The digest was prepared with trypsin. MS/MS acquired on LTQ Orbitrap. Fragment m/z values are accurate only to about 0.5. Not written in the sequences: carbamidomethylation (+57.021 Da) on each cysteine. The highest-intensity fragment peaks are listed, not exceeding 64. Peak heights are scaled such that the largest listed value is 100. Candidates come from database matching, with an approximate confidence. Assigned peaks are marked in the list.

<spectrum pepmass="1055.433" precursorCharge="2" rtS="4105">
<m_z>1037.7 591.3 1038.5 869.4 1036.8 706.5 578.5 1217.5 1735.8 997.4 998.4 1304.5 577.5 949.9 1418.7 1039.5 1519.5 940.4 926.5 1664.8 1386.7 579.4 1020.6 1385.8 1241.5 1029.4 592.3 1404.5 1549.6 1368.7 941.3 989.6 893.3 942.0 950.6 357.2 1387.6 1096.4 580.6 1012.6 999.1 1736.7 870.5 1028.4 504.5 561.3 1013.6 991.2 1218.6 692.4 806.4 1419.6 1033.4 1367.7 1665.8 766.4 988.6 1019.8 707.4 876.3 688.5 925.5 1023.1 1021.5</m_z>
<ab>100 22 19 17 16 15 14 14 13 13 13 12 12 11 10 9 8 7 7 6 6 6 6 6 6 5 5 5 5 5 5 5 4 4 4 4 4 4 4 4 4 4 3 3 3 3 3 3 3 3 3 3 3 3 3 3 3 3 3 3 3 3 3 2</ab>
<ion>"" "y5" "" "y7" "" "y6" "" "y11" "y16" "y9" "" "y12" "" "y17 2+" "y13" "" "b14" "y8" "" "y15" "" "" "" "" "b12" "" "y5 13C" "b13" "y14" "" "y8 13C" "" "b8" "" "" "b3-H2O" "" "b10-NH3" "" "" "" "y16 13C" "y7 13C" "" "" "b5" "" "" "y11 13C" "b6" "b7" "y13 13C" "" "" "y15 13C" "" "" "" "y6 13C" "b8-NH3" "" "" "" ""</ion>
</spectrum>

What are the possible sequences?
NPYADMNSYGGAYDSNTNR, probability 0.99

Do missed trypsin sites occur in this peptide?
Count: 0.

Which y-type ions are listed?
y5, y6, y7, y8, y9, y11, y12, y13, y14, y15, y16 and y17.

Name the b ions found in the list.
b5, b6, b7, b8, b12, b13 and b14.

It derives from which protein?
Protein transport protein SEC9 (SEC9, P40357), residues 231 to 249.